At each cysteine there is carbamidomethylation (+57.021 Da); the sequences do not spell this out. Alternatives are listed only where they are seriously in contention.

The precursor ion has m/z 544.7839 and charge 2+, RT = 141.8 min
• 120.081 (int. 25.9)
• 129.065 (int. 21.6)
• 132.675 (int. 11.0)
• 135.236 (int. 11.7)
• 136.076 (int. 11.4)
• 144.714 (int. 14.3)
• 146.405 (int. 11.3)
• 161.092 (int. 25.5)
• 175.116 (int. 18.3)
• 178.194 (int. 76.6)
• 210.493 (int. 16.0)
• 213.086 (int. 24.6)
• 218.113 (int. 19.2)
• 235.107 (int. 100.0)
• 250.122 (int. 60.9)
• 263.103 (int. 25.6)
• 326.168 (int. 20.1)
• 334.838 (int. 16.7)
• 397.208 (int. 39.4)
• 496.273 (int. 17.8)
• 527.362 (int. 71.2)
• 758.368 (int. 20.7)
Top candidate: DFPDLAVLGAA [very likely]
Modified residues: none
Elemental formula: C50H77N11O16
Calculated monoisotopic mass: 1087.5550 Da
Error: -1.6 ppm
Explained intensity: 42%
Cleavages seen: 4 of 10
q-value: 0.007
Protein match: ADP-ribosylation factor-binding protein GGA2 (GGA2, Q9UJY4)
Peak labels: imm. F at 120.081 | y2 at 161.092 | y3 at 218.113 | a2 at 235.107 | b2 at 263.103 | int PDLA at 397.208 | int PDLAV at 496.273 | b7 at 758.368

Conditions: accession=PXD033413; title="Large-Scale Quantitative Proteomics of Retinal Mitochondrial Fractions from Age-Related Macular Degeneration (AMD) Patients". This sample is of Homo sapiens origin. Digested with trypsin. What were the spectra measured on? Orbitrap Fusion Lumos.